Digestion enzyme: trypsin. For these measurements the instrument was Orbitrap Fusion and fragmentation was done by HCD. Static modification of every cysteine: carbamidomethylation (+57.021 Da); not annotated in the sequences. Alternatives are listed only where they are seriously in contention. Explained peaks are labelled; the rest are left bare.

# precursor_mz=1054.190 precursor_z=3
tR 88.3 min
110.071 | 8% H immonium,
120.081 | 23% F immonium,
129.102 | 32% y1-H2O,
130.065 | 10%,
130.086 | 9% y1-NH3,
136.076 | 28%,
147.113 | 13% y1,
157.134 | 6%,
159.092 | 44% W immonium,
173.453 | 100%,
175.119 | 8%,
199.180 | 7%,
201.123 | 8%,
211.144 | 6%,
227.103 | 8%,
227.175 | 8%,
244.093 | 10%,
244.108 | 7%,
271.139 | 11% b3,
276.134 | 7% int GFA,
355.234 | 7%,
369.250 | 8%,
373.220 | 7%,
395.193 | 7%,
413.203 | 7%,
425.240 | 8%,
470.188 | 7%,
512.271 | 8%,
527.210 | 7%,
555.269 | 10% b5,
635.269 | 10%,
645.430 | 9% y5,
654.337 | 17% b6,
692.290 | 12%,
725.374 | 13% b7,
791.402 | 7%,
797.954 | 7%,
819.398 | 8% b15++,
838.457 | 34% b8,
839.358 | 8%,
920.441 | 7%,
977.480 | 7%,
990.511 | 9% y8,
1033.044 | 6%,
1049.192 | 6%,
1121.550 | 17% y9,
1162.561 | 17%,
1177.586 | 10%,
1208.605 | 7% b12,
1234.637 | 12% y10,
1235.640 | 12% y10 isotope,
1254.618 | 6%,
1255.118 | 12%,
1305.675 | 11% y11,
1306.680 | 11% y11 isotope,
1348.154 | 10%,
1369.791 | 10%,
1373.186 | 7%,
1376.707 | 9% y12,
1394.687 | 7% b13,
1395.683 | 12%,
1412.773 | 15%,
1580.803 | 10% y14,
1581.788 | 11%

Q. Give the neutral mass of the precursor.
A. Applying (m/z − 1.00728) × 3 yields 3159.548 Da.

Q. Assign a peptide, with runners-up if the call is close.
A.
* NGVFHVALPTDGWWGFAALMDDDEKIKK (near certain)

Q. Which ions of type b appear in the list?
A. b3, b5, b6, b7, b8, b12, b13 and b15.

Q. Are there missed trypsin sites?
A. 2 missed, following K25 and K27.

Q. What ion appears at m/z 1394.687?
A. That's b13 at m/z 1394.687, in other words the first 13 residues (NGVFHVALPTDGW), charge 1+.

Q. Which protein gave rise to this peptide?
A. Periplasmic component of nickel/cobalt ECF transporter, NikK (SMUL_1631, A0AA86AMC1, Sulfurospirillum multivorans), residues 200 to 227.